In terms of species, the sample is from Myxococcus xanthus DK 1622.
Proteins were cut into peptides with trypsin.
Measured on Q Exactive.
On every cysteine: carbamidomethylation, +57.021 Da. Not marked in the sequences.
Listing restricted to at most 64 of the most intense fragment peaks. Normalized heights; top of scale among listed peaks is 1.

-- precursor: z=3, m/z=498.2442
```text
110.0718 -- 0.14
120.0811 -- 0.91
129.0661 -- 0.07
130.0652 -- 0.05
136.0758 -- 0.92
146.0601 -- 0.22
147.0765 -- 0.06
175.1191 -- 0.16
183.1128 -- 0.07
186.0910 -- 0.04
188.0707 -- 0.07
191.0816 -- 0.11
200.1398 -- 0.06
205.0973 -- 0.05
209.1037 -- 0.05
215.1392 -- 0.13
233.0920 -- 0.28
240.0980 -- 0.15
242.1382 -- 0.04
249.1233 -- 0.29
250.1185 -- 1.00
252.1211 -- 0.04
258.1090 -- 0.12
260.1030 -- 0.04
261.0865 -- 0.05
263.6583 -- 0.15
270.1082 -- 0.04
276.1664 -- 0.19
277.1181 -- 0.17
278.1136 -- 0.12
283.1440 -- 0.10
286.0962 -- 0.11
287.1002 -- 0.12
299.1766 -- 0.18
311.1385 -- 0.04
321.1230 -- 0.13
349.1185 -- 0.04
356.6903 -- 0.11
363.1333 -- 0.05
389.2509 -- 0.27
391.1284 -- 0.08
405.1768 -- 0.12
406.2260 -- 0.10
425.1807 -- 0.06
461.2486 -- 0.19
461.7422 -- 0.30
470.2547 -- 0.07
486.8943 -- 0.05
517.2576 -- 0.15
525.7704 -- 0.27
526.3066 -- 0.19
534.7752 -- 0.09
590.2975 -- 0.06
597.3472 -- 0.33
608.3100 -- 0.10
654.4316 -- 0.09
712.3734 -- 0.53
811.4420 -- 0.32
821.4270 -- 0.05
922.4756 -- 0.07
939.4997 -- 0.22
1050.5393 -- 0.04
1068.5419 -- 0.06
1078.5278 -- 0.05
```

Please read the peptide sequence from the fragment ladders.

With a charge of 3+, the precursor at m/z 498.2442 amounts to 1491.711 Da as a neutral molecule.

We read the y series from the C-terminus, starting from water plus a proton (19.018):
y1 175.1191: +156.1013 = R
y2 276.1664: +101.0473 = T
y3 389.2509: +113.0845 = L/I
y4 526.3066: +137.0557 = H
y5 597.3472: +71.0406 = A
y6 712.3734: +115.0262 = D
y7 811.4420: +99.0686 = V
y8 939.4997: +128.0577 = Q
y9 1068.5419: +129.0422 = E
Subtract the last y ion from the whole peptide (MH+): 424.18 = residues not identified by this step

Series: b; read from: N-terminus; start: a proton (1.007):
b2 278.1136: +277.1063 = a gap consistent with N + Y
b3 425.1807: +147.0671 = F

The steps fix <277.1063>FEQVDAHLTR, where a mass stands for residues that they leave open. L is written for L/I.

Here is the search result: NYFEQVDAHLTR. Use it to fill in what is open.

NY accounts for the 277.1063 gap (calc. 277.106).
Total: 1491.711 Da calculated, 1491.711 Da from the precursor.

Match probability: 99%
Fragment annotation:
m/z 250.1185: a2
m/z 136.0758: immonium Y
m/z 120.0811: immonium F
m/z 712.3734: y6
m/z 597.3472: y5
m/z 811.4420: y7
m/z 461.7422: y8-NH3 2+
m/z 249.1233: int. FE-CO
m/z 389.2509: y3
m/z 525.7704: y9-H2O 2+
m/z 939.4997: y8
m/z 461.2486: y8-H2O 2+
m/z 276.1664: y2
m/z 526.3066: y4
m/z 299.1766: y5 2+
m/z 277.1181: int. FE
m/z 175.1191: y1
m/z 263.6583: y4 2+
m/z 240.0980: int. EQ-H2O
m/z 110.0718: immonium H
m/z 215.1392: int. LT
m/z 405.1768: int. FEQ
m/z 278.1136: b2
m/z 258.1090: int. EQ
m/z 356.6903: y6 2+
m/z 406.2260: y7 2+
m/z 283.1440: int. YF-CO
m/z 608.3100: y10 2+
m/z 534.7752: y9 2+
m/z 470.2547: y8 2+
m/z 922.4756: y8-NH3
m/z 425.1807: b3
m/z 1068.5419: y9
m/z 261.0865: b2-NH3
m/z 209.1037: int. AH
m/z 260.1030: b2-H2O
m/z 1050.5393: y9-H2O
m/z 311.1385: int. YF